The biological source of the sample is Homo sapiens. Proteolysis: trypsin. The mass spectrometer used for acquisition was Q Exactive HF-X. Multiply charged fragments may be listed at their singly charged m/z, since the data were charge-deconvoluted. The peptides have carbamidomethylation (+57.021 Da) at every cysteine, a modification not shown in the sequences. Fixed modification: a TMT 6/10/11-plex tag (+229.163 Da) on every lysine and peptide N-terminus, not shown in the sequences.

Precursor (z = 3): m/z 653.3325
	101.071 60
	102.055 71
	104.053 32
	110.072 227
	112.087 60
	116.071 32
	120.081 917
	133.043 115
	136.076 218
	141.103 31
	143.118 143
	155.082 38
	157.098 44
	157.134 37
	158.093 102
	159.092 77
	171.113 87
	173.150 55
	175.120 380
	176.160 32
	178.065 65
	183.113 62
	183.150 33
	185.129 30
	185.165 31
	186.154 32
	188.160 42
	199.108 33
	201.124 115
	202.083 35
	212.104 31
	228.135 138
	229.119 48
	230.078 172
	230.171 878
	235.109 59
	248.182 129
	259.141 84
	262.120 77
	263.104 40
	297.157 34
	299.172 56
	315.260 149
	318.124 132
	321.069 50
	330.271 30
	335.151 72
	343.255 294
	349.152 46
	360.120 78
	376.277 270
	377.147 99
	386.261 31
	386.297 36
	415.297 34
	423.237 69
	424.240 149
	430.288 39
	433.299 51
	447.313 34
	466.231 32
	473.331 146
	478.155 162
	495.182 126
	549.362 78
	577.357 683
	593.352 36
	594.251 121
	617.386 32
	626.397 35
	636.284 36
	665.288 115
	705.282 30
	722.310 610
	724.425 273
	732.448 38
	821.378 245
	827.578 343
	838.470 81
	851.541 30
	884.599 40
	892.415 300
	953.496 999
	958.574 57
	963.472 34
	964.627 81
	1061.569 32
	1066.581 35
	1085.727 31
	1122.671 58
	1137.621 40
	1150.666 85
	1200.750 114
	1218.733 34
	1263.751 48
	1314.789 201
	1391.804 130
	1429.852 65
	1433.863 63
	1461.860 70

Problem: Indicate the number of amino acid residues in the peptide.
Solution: 15 residues long.

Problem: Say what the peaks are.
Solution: 175.120 is y1 | 335.151 is y2 | 495.182 is y3 | 594.251 is y4 | 665.288 is y5 | 722.310 is y6 | 821.378 is y7 | 892.415 is y8 | 343.255 is b1 | 577.357 is b3 | 724.425 is b4 | 838.470 is b5 | 953.496 is b6 | 1066.581 is b7 | 1137.621 is b8 | 158.093 is y1-NH3 | 318.124 is y2-NH3 | 478.155 is y3-NH3 | 705.282 is y6-NH3 | 315.260 is a1 | 386.297 is a2 | 549.362 is a3 | 143.118 is int. AV-CO | 157.098 is int. VG | 157.134 is int. IA-CO | 171.113 is int. AV | 185.129 is int. IA | 201.124 is int. DI-CO | 202.083 is int. ND-CO | 228.135 is int. AVG | 229.119 is int. DI | 230.078 is int. ND | 235.109 is int. AY | 262.120 is int. FN | 299.172 is int. AVGA | 321.069 is int. CC | 377.147 is int. FND | 112.087 is imm(R-NH3) | 120.081 is imm(F) | 133.043 is imm(C(cam)) | 136.076 is imm(Y) | 230.171 is intact tag

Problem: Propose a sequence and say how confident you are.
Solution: {"LAYFNDIAVGAVCCR": 0.99}

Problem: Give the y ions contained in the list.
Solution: y1, y2, y3, y4, y5, y6, y7 and y8.